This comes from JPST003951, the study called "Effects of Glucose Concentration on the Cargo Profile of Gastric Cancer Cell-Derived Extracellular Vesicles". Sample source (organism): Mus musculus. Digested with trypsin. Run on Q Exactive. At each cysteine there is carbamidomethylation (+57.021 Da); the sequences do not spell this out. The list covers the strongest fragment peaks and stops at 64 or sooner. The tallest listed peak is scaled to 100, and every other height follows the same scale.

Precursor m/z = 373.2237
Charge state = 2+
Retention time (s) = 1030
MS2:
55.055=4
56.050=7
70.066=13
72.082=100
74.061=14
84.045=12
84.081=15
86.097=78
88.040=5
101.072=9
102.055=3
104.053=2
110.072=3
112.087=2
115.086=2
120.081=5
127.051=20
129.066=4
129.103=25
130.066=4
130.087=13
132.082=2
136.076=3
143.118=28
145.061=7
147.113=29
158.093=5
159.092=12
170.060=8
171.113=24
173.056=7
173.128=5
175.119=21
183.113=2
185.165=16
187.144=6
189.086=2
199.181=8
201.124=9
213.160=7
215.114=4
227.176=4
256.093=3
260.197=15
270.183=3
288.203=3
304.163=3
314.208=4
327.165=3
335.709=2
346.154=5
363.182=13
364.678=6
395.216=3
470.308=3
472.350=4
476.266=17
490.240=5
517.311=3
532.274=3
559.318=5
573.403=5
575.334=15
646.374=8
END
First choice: VAVIMGR (prob. 0.98)
Modifications: none
Molecular formula: C32H60N10O8S
Calculated monoisotopic mass: 744.4316 Da
Share of listed intensity explained: 51%
Order not shown by the fragments: M5-G6
Annotation: imm. V = 72.082, imm. L/I = 86.097, imm. M = 104.053, imm. R-NH3 = 112.087, a2 = 143.118, y1-NH3 = 158.093, b2 = 171.113, y1 = 175.119, internal VI-CO = 185.165, internal VI = 213.160, y2-NH3 = 215.114, b3 = 270.183, y3-NH3 = 346.154, y3 = 363.182, y4 = 476.266, y5 = 575.334, y6 = 646.374